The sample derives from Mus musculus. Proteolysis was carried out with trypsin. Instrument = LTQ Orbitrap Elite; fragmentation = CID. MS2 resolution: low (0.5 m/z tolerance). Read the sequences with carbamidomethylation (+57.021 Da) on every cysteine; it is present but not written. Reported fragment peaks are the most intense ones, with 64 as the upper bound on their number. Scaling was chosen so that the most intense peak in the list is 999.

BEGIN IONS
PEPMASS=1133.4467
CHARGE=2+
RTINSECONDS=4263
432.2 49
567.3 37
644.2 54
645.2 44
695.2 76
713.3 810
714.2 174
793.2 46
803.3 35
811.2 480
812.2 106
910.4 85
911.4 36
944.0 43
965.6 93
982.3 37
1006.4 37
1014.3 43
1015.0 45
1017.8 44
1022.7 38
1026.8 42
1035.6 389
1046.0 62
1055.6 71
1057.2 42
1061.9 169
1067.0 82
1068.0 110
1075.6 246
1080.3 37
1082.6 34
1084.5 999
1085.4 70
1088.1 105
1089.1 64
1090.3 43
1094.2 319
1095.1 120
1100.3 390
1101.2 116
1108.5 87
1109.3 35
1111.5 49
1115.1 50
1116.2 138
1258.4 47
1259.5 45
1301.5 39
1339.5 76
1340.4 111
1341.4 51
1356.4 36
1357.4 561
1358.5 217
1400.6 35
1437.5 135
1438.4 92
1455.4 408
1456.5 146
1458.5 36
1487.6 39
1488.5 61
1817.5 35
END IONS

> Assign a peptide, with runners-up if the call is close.
AS[Phospho]PITNDGEDEFVPS[Phospho]DGLDK, strong, 95%

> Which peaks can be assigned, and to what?
y4 (432.2); y7 (811.2); y8 (910.4); y11 (1301.5); y13 (1487.6); y18^2+ (1014.3); b10 (1080.3); b12 (1356.4); b13 (1455.4); y7-98 (713.3); b10-98 (982.3); b11-98 (1111.5); b12-98 (1258.4); b12-17 (1339.5); b13-98 (1357.4); b13-18 (1437.5); b9 or y18-98^2+ (965.6); precursor-98^2+ (1084.5); y8 isotope (911.4); b12-98 isotope (1259.5); b13-98 isotope (1358.5); b13-18 isotope (1438.4); b13 isotope (1456.5)

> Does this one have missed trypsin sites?
Zero missed sites.

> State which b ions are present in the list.
b10, b12 and b13.

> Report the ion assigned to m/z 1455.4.
At m/z 1455.4 the ion is b13, which denotes the first 13 residues (ASPITNDGEDEFV), charge 1+.